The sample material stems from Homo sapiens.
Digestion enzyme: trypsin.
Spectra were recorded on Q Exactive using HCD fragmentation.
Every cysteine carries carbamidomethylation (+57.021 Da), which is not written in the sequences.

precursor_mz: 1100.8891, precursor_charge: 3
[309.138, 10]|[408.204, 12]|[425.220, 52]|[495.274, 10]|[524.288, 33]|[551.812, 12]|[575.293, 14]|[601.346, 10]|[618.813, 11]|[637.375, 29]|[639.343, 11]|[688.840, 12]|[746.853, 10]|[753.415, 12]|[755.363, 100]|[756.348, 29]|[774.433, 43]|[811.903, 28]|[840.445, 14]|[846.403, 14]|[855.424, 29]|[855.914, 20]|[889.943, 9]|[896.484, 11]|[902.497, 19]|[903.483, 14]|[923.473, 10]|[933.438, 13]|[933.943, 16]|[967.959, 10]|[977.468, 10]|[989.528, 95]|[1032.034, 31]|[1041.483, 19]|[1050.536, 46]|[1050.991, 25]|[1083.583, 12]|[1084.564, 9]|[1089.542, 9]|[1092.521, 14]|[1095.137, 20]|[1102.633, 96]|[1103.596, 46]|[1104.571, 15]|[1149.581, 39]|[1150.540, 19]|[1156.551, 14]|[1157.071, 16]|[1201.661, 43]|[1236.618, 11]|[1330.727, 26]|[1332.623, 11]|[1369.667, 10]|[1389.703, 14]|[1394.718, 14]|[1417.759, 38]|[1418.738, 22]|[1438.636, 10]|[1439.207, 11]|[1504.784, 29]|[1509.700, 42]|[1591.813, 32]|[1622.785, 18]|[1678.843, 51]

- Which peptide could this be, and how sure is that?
  GNHVIRDEEVSSADISSSSEVISQHLVSYR (99%)

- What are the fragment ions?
  y3 425.220; y4 524.288; y5 637.375; y6 774.433; y7 902.497; y8 989.528; y8^2+ 495.274; y9 1102.633; y9^2+ 551.812; y10 1201.661; y10^2+ 601.346; y11 1330.727; y12 1417.759; y13 1504.784; y14 1591.813; y15 1678.843; y16^2+ 896.484; b3 309.138; b4 408.204; b10 1149.581; b10^2+ 575.293; b11 1236.618; b11^2+ 618.813; b14 1509.700; b14^2+ 755.363; b15 1622.785; b15^2+ 811.903; b16^2+ 855.424; b22^2+ 1156.551; b25^2+ 1332.623; b13-H2O^2+ 688.840; b14-NH3^2+ 746.853; b16-H2O^2+ 846.403; b17-H2O^2+ 889.943; b18-H2O^2+ 933.438; b18-NH3^2+ 933.943; b19-NH3^2+ 977.468; b20-H2O^2+ 1041.483

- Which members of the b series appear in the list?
  b3, b4, b10, b11, b14, b15, b16, b22 and b25.

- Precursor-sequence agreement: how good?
  The calculated m/z equals 1100.8746; accordingly, the error equals +13.2 ppm.

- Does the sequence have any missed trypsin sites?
  1 in total, after R6.